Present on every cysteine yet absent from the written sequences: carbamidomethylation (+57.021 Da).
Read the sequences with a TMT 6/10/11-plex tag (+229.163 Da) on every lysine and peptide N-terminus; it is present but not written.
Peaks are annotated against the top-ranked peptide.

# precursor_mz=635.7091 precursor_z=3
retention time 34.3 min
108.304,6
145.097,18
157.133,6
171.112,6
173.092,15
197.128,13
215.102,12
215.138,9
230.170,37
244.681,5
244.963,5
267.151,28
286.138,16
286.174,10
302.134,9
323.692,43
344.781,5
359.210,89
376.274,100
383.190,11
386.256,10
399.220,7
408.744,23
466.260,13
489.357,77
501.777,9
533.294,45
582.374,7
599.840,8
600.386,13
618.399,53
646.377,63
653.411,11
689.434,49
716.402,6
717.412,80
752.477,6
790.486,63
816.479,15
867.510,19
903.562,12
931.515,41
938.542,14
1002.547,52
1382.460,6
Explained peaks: 376.274 = y1, 489.357 = y2, 618.399 = y3, 689.434 = y4, 790.486 = y5, 903.562 = y6, 386.256 = b2, 533.294 = b3, 646.377 = b4, 717.412 = b5, 816.479 = b6, 931.515 = b7, 1002.547 = b8, 600.386 = y3-H2O, 582.374 = b4-CH4SO, 653.411 = b5-CH4SO, 752.477 = b6-CH4SO, 867.510 = b7-CH4SO, 938.542 = b8-CH4SO, 145.097 = internal-TA-CO, 171.112 = internal-AV, 173.092 = internal-TA, 197.128 = internal-IT-H2O, 215.102 = internal-VD, 215.138 = internal-IT, 286.138 = internal-AVD, 286.174 = internal-AIT, 302.134 = internal-TAE, 399.220 = internal-LAVD, 230.170 = intact tag
Plausible peptides:
1) GVM[Oxidation]LAVDAITAELK, probability 99%
Monoisotopic mass: 1904.1058 Da | Precursor error: -0.2 ppm | Matched intensity: 77% | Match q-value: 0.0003 | Protein: 60 kDa heat shock protein, mitochondrial (HSPD1, Q5ZL72) | Taxon: Gallus gallus | Precursor neutral mass: 1904.105 Da

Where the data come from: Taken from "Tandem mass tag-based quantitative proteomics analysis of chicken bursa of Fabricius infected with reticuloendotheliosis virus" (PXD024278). Organism: Gallus gallus. Proteolysis: trypsin. Fragmentation was carried out by HCD, with Q Exactive Plus as the instrument.